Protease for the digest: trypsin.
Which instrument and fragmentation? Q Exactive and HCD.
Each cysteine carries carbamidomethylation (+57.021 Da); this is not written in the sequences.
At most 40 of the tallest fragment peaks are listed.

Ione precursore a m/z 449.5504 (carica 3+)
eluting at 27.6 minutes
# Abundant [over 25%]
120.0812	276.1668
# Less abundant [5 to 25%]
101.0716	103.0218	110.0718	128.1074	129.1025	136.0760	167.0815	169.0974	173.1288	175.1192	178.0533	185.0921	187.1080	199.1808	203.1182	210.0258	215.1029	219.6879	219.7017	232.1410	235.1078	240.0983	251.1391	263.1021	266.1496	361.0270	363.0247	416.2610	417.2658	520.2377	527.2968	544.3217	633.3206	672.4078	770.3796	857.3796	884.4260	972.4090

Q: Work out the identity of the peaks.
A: [(175.1192, "y1+ +R"), (276.1668, "y2+ +T"), (520.2377, "y4+ +ED"), (633.3206, "y5+ +L"), (770.3796, "y6+ +H"), (884.4260, "y7+ +N"), (215.1029, "b2+ +VD"), (187.1080, "a2+"), (235.1078, "int(DF-CO)"), (263.1021, "int(DF)"), (110.0718, "imm H"), (120.0812, "imm F")]

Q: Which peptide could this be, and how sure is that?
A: VDFTNHLEDTR - 99%

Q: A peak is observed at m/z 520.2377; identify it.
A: The ion y4+ accounts for m/z 520.2377: the last 4 residues (EDTR), charge 1+.

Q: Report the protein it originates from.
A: Serpin B7 (SERPINB7, O75635), residues 129 to 139.

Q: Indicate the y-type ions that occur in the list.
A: y1, y2, y4, y5, y6 and y7.

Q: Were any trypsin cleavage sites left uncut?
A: Count: 0.